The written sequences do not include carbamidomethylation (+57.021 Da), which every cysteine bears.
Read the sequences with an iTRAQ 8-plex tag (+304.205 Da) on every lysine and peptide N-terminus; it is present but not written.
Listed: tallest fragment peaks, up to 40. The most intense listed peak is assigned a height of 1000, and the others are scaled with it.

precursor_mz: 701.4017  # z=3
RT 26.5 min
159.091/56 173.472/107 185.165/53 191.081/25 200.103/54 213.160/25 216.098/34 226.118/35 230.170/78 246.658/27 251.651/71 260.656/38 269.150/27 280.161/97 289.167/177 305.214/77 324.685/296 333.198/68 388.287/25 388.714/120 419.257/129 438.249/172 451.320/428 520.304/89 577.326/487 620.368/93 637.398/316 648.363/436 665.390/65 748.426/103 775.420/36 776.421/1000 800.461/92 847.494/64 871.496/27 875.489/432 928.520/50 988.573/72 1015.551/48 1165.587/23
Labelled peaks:
ion	m/z
y1 +K	451.320
y2 +W	637.398
y3 +Y	800.461
y4 +A	871.496
y5 +G	928.520
y6 +S	1015.551
b1 +N	419.257
b2 +T	520.304
b3 +G	577.326
b4 +A	648.363
b5 +Q	776.421
b6 +V	875.489
b7 +I	988.573
y2-NH3	620.368
a5	748.426
a6	847.494
VI-CO internal	185.165
AQ internal	200.103
VI internal	213.160
SGA internal	216.098
imm W	159.091
whole tag	305.214
Ranked matches:
* NTGAQVIVSGAYWK - 99%
PTMs: only the fixed ones; Elemental formula: C82[13C]14H152N24[15N]2O26; Calculated mass: 2101.1781 Da; Bond coverage: 13 of 13; Neutral mass: 2101.183 Da; Order taken from the database: none

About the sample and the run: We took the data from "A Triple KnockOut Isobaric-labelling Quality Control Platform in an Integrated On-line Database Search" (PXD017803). Organism: Saccharomyces cerevisiae. The protease used was trypsin. Fragmentation was done with HCD.